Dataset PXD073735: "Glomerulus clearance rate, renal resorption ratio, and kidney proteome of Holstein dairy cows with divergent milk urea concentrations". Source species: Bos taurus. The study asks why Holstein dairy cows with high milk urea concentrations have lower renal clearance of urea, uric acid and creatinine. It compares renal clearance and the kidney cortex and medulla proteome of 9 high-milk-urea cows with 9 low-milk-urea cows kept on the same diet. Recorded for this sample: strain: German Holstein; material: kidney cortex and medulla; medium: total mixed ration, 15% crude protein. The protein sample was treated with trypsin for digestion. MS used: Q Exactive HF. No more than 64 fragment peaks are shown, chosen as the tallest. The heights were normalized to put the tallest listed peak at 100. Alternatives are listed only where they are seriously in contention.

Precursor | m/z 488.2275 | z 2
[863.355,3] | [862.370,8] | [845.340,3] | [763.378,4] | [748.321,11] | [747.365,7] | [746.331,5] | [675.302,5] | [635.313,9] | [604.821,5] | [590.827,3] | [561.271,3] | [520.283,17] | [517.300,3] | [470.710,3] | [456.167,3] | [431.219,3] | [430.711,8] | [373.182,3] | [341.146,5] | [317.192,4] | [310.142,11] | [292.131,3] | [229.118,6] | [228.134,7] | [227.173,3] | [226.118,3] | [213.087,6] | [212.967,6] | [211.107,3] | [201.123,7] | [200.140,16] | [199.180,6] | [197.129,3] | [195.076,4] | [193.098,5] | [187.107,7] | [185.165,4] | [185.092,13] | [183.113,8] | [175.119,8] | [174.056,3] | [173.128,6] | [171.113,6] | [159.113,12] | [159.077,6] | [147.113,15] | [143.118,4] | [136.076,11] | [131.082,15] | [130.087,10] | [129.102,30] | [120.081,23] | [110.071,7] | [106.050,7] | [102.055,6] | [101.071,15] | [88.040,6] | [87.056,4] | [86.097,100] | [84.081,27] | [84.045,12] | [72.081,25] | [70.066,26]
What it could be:
- DPQDPIM(diox)K (confidence 0.90)
Modified residues: dioxidation on M7
Molecular formula: C40H66N10O16S
Theoretical neutral mass: 974.4379 Da
Mass error: +2.6 ppm
Share of listed intensity explained: 53%
Cleavages seen: 6 of 7
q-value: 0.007
Species: Bos taurus
Residues whose order the peaks leave open: P5-I6
Annotation:
147.11 y1 +K
310.14 y2 +M(diox)
520.28 y4 +PI
635.31 y5 +D
763.38 y6 +Q
430.71 y7²⁺ +P
213.09 b2 +DP
341.15 b3 +Q
456.17 b4 +D
129.10 y1-H2O
130.09 y1-NH3
292.13 y2-H2O
746.33 y6-NH3
373.18 y6-H2O²⁺
195.08 b2-H2O
88.04 a1
185.09 a2
70.07 imm(P)
84.05 imm(Q-NH3)
84.08 imm(K-NH3)
86.10 imm(L/I)
101.07 imm(Q)